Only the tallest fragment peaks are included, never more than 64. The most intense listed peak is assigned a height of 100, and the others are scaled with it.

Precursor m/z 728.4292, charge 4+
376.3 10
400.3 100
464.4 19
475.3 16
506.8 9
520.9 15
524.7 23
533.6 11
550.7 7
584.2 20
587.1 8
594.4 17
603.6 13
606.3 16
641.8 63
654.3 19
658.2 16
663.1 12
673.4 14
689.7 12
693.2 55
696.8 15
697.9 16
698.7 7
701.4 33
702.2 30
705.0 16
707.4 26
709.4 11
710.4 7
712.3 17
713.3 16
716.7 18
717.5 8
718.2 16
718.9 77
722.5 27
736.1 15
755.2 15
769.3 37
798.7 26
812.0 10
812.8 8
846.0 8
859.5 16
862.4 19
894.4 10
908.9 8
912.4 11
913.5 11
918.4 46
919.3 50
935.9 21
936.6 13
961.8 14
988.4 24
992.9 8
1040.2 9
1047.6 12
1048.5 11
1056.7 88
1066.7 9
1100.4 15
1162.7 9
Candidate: (tmt)-K(tmt)PDQIFQSYK(tmt)PGEVMVK(tmt)
Match confidence: confident, 99%
Modified residues: a TMT 6/10/11-plex tag on the N-terminus, a TMT 6/10/11-plex tag on K1, a TMT 6/10/11-plex tag on K10 and a TMT 6/10/11-plex tag on K17
Formula: C123[13C]16H224N26[15N]4O34S
Bond coverage: 12 of 16
Protein: Ubiquitin carboxyl-terminal hydrolase 47 (Usp47, Q8BY87)
Protein positions: 701-717
Organism: Mus musculus
Marked peaks: {"376.3": "y1", "400.3": "b3^2+", "464.4": "b4^2+", "475.3": "y2", "520.9": "b5^2+", "594.4": "b6^2+", "606.3": "y3", "641.8": "b10^3+", "673.4": "y8^2+", "693.2": "b12^3+ or b8-18^2+", "755.2": "y9^2+", "769.3": "b14^3+", "798.7": "y10^2+", "846.0": "b16^3+", "862.4": "y11^2+", "988.4": "y7", "992.9": "y13^2+", "1056.7": "y14^2+", "1162.7": "y16^2+"}

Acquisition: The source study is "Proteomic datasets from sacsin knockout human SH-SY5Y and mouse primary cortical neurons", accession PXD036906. Species: Mus musculus. The proteins were cleaved with trypsin. Note that fragmentation was by CID. Fragment m/z values are accurate only to about 0.5.